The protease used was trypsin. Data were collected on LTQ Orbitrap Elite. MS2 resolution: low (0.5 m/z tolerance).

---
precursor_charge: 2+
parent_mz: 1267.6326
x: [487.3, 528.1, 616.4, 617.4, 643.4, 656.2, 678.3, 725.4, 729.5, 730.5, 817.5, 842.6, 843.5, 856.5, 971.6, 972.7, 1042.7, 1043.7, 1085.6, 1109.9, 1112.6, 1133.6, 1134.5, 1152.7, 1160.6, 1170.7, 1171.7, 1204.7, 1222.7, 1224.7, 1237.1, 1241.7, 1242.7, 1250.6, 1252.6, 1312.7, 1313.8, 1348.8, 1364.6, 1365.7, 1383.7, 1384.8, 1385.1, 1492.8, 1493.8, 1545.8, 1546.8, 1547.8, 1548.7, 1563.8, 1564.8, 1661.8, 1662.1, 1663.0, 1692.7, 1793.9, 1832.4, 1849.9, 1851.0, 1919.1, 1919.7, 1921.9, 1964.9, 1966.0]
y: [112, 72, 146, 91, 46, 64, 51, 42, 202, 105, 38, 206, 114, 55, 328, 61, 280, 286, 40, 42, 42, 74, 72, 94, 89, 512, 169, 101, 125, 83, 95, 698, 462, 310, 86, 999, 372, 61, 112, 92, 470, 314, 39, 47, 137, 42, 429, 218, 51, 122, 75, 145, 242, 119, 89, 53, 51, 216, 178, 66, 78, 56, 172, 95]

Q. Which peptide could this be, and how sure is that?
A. LSQQLDGMDYAAAQAELLEQIAR (0.99)

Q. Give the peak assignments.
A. y4 487.3 | y5 616.4 | y6 729.5 | y7 842.6 | y8 971.6 | y9 1042.7 | y10 1170.7 | y11 1241.7 | y12 1312.7 | y13 1383.7 | y14 1546.8 | y15 1662.1 | y17 1849.9 | y18 1964.9 | b11 1222.7 | b13 1364.6 | b14 1492.8 | b15 1563.8 | b16 1692.7 | b18 1919.1 | y10-H2O 1152.7 | y11-NH3 1224.7 | b7-NH3 725.4 | b8-NH3 856.5 | b10-H2O 1133.6 | b11-H2O 1204.7 | b15-H2O 1545.8 | y6 13C 730.5 | y7 13C 843.5 | y8 13C 972.7 | y10 13C 1171.7 | y11 13C 1242.7 | y12 13C 1313.8 | b13 13C 1365.7 | y13 13C 1384.8 | y14 13C 1547.8 | b15 13C 1564.8 | y15 13C 1663.0 | y17 13C 1851.0 | y18 13C 1966.0

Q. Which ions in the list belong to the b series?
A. b11, b13, b14, b15, b16 and b18.